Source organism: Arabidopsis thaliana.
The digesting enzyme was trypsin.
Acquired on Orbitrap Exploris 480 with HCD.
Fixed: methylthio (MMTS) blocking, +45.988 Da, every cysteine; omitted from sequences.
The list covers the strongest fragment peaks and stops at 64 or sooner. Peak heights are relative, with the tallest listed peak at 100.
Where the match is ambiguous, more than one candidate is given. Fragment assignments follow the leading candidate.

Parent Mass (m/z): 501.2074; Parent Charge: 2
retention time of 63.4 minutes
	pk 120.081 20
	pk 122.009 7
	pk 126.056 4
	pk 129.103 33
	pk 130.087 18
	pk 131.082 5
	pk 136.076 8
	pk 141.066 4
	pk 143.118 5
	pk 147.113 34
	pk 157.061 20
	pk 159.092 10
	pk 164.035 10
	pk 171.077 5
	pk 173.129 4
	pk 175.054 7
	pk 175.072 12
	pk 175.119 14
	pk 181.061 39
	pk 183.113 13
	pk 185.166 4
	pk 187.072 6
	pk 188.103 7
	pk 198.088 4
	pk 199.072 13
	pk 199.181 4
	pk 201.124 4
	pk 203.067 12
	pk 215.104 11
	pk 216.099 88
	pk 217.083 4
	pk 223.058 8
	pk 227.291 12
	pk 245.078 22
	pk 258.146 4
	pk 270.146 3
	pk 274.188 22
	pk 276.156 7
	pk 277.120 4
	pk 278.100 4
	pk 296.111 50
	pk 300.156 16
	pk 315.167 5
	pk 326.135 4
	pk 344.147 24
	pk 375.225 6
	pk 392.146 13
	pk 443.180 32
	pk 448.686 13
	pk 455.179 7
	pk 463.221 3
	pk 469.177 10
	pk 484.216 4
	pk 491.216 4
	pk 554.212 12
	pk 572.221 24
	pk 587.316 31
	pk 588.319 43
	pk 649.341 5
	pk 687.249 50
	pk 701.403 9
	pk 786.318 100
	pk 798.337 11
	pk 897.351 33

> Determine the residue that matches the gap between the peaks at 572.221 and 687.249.
The step is 115.028; aspartate (D) has residue mass 115.027 and matches it.

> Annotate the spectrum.
147.113	y_1
296.111	y_2
443.180	y_3
572.221	y_4
687.249	y_5
786.318	y_6
216.099	b_2
315.167	b_3
129.103	y_1-H2O
130.087	y_1-NH3
554.212	y_4-H2O
278.100	y_4-NH3++
897.351	y_7-NH3
448.686	y_7-H2O++
198.088	b_2-H2O
199.072	b_2-NH3
188.103	a_2
215.104	internal VD
217.083	internal DE-CO
245.078	internal DE
277.120	internal EF
326.135	internal VDE-H2O
344.147	internal VDE
392.146	internal DEF
491.216	internal VDEF
120.081	imm F

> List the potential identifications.
SQVDEFCK
Conf.: high, 99%
Other possibilities: n/a

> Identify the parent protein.
Acetyl-CoA carboxylase 1 (ACC1, Q38970), residues 22 to 29; the same sequence is also encoded elsewhere (other genes: 3).

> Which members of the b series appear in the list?
b2 and b3.

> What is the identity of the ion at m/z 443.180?
The peak at m/z 443.180 is assigned to y_3, which represents the last 3 residues (FCK), charge 1+.